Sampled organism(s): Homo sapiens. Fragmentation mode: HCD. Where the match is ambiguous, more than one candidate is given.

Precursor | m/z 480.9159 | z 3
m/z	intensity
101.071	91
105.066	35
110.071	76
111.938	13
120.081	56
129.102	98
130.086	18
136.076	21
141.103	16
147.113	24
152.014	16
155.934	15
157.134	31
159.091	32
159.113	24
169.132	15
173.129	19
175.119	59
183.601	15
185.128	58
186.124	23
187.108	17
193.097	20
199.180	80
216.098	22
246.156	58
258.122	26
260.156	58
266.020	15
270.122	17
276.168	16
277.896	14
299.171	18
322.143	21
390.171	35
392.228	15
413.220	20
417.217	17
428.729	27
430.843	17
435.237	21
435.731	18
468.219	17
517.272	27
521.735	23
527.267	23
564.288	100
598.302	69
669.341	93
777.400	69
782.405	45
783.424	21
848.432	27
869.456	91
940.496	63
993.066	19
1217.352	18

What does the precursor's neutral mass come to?
Applying (m/z − 1.00728) × 3 yields 1439.726 Da.

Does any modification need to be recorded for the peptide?
Nope.

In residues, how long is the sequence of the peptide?
The peptide is 13 residues long.

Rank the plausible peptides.
- VSQWASLAANHTR	high

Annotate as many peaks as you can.
m/z 669.341: y6
m/z 101.071: imm Q
m/z 869.456: y8
m/z 110.071: imm H
m/z 598.302: y5
m/z 940.496: y9
m/z 175.119: y1
m/z 159.091: imm W
m/z 159.113: a2
m/z 527.267: y4
m/z 435.237: y8²⁺
m/z 413.220: y3
m/z 187.108: b2
m/z 276.168: y2